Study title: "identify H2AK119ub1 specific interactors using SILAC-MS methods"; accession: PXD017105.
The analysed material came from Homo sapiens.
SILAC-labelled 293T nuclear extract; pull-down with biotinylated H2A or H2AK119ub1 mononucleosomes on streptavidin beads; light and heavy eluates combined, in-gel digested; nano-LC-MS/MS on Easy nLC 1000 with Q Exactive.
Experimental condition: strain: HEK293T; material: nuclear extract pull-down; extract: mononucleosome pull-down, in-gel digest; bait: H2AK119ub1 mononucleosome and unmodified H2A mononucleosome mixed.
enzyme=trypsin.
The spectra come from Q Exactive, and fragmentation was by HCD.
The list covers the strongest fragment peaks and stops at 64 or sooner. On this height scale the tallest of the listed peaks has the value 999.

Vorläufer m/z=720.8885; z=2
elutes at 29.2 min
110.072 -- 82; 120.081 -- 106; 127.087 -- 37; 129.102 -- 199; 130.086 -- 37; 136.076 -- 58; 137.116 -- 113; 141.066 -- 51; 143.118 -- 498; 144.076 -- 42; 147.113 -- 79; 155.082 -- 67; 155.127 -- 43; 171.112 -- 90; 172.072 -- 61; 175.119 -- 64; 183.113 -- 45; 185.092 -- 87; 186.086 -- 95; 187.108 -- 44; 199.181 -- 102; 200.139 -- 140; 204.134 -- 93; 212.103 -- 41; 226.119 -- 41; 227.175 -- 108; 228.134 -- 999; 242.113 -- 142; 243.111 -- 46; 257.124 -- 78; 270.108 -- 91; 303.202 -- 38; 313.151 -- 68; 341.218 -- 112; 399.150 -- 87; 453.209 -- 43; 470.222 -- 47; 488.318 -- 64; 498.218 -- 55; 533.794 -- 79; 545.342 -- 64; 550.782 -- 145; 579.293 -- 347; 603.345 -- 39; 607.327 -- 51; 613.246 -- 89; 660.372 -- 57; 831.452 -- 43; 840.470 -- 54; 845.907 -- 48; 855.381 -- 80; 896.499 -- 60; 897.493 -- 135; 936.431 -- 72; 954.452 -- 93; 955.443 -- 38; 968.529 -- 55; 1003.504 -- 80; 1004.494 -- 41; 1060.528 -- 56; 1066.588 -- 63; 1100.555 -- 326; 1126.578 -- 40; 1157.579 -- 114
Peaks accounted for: 147.11 (y1), 488.32 (y4), 603.35 (y5), 831.45 (y7), 1003.50 (y9), 1100.56 (y10), 550.78 (y10^2), 607.33 (y11^2), 171.11 (b1), 228.13 (b2), 341.22 (b3), 129.10 (y1-H2O), 130.09 (y1-NH3), 143.12 (a1), 200.14 (a2), 127.09 (int. PG-CO), 155.08 (int. PG), 270.11 (int. PGD), 399.15 (int. PGDE), 498.22 (int. PGDEV), 613.25 (int. PGDEVD)
Putative peptide: [Carbamidomethyl]-LGLPGDEVDNKVK
Match confidence: 75%